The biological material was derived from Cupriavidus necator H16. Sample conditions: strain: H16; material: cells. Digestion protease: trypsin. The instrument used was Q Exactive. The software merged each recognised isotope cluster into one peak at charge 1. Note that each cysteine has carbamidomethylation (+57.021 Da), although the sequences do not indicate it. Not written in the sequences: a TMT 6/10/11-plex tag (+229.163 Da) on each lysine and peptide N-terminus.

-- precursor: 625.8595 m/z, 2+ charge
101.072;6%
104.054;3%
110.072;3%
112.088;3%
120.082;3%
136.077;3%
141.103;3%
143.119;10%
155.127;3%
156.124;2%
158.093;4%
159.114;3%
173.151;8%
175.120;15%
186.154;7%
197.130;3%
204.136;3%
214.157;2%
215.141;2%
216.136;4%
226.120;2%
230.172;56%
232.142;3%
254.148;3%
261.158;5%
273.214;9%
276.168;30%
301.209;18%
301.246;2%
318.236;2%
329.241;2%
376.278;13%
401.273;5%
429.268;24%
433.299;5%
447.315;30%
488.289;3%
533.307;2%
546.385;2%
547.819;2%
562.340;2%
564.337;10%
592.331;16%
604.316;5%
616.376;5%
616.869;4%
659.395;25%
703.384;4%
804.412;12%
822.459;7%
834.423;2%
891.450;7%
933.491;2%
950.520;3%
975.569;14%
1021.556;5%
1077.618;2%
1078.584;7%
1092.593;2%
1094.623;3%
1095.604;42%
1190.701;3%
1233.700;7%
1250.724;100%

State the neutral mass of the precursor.
Computed: 1249.704 Da. Method: (m/z − 1.00728) × 2.

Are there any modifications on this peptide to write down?
No modifications to list.

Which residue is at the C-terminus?
Lysine (K)

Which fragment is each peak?
imm(Q) 101.072
imm(Y) 136.077
whole tag 230.172
a1 273.214
b1 301.209
y1 376.278
a2 401.273
b2 429.268
y2 447.315
y3 562.340
a3 564.337
b3 592.331
y4 659.395
b5 804.412
y5 822.459
y6-NH3 933.491
y6 950.520
prec 1250.724

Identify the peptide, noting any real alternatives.
1. AQYPDAK | 0.99